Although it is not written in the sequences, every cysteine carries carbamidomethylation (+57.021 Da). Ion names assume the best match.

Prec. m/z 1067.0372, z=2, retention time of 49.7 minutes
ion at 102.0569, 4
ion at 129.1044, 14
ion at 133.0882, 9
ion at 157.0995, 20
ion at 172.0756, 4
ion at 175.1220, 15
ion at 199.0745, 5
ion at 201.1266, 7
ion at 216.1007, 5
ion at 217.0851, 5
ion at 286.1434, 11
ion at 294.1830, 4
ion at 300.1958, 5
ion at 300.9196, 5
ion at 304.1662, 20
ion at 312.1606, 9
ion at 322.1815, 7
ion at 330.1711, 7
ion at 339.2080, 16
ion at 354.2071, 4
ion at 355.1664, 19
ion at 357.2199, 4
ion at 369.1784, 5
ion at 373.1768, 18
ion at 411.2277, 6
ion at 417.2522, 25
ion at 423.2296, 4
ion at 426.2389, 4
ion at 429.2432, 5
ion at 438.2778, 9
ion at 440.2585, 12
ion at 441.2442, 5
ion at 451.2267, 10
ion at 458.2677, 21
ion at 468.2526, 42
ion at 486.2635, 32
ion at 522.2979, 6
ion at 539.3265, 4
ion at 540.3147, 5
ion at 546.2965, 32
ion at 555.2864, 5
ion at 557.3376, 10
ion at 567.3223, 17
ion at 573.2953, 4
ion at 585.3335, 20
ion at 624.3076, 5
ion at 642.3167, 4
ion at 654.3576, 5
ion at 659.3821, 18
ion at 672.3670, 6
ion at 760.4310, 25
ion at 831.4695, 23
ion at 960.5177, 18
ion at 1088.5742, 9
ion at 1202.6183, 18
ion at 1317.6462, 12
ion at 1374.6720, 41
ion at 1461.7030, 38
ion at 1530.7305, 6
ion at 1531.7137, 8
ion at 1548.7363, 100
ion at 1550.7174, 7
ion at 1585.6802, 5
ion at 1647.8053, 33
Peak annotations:
E immonium: 102.0569
a2+: 129.1044
b2+: 157.0995
y1+: 175.1220
int(ES-H2O): 199.0745
int(SL): 201.1266
int(ES): 217.0851
b3+: 286.1434
int(SLV): 300.1958
y2+: 304.1662
int(ESL-H2O): 312.1606
int(ESL): 330.1711
b4-H2O+: 355.1664
b4+: 373.1768
y3+: 417.2522
int(VESL): 429.2432
a5+: 458.2677
b5-H2O+: 468.2526
b5+: 486.2635
y4+: 546.2965
a6+: 557.3376
b6-H2O+: 567.3223
b6+: 585.3335
b7-H2O+: 654.3576
y5+: 659.3821
b7+: 672.3670
y6+: 760.4310
y7+: 831.4695
y8+: 960.5177
y9+: 1088.5742
y10+: 1202.6183
y11+: 1317.6462
y12+: 1374.6720
y13+: 1461.7030
y14-H2O+: 1530.7305
y14-NH3+: 1531.7137
y14+: 1548.7363
y15+: 1647.8053
Candidate: GVESLVSSGDNQEATLEIER 99%
Mods: none
Elemental formula: C87H145N25O37
Calculated mass: 2132.0233 Da
Error: +17.1 ppm
Precursor neutral mass: 2132.060 Da

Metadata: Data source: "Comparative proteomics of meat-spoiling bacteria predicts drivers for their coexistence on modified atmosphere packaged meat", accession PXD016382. Experimental condition: material: bacterial cells; medium: meat simulation medium; time: exponential growth phase. Proteins were digested with trypsin. Recorded with HCD fragmentation (instrument: Q Exactive HF-X).